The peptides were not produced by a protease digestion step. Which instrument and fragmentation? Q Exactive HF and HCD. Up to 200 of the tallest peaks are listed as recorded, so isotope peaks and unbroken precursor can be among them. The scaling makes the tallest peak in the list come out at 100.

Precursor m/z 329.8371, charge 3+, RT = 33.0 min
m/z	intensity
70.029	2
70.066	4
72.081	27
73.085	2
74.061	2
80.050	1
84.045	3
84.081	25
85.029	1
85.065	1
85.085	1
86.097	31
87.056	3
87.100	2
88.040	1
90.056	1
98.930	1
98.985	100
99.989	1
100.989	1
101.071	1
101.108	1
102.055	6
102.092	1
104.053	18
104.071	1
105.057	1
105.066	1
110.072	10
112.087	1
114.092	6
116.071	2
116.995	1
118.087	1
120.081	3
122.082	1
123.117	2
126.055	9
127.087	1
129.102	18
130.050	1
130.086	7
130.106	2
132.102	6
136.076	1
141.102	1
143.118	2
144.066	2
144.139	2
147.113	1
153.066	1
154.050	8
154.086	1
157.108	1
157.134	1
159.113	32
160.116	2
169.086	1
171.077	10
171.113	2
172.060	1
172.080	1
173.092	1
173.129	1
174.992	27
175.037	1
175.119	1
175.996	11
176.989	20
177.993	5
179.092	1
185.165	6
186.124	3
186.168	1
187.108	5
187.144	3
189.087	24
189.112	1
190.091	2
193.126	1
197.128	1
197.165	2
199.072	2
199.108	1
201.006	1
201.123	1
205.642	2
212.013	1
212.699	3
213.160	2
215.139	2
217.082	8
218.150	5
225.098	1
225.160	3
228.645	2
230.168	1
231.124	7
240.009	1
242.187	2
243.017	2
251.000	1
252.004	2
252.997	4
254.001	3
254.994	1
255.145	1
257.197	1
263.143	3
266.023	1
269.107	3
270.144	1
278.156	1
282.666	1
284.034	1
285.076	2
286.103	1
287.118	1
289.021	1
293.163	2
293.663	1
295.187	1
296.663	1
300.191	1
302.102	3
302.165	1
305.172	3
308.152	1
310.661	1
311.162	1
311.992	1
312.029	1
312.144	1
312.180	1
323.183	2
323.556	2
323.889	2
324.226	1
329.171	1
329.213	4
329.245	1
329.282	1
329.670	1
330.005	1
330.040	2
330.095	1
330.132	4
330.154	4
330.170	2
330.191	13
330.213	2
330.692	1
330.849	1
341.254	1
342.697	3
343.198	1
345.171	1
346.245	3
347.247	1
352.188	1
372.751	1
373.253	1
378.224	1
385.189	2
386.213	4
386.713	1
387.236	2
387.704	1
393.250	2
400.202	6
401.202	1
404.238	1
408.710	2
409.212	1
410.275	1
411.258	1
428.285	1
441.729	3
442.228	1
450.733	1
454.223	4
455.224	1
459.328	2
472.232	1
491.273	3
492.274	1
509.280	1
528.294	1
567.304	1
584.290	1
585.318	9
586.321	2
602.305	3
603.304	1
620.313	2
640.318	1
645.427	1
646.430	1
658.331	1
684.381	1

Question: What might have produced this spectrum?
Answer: {"SESVGKHML": "very strong"}

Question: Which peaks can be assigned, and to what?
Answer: 72.081 (immonium V); 73.085 (immonium V isotope); 84.045 (immonium E-H2O); 84.081 (immonium K-NH3); 85.085 (immonium K-NH3 isotope); 86.097 (immonium L/I); 87.100 (immonium L/I isotope); 101.108 (immonium K); 102.055 (immonium E); 104.053 (immonium M); 105.057 (immonium M isotope); 110.072 (immonium H); 114.092 (y(1)-H2O); 132.102 (y(1)); 189.087 (a(2)); 190.091 (a(2) isotope); 199.072 (b(2)-H2O); 217.082 (b(2)); 263.143 (y(2)); 286.103 (b(3)-H2O); 293.163 (y(5) 2+); 293.663 (y(5) 2+ isotope); 323.183 (internal-GKH); 342.697 (y(6) 2+); 343.198 (y(6) 2+ isotope); 386.213 (y(7) 2+); 386.713 (y(7) 2+ isotope); 400.202 (y(3)); 401.202 (y(3) isotope); 441.729 (y(8)-H2O 2+); 442.228 (y(8)-H2O 2+ isotope); 450.733 (y(8) 2+); 454.223 (internal-GKHM); 455.224 (internal-GKHM isotope); 528.294 (y(4)); 585.318 (y(5)); 586.321 (y(5) isotope); 684.381 (y(6))

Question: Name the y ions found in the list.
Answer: y1, y2, y3, y4, y5, y6, y7 and y8.

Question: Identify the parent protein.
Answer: UBX domain-containing protein 7 (UBXN7, O94888), residues 27 to 35.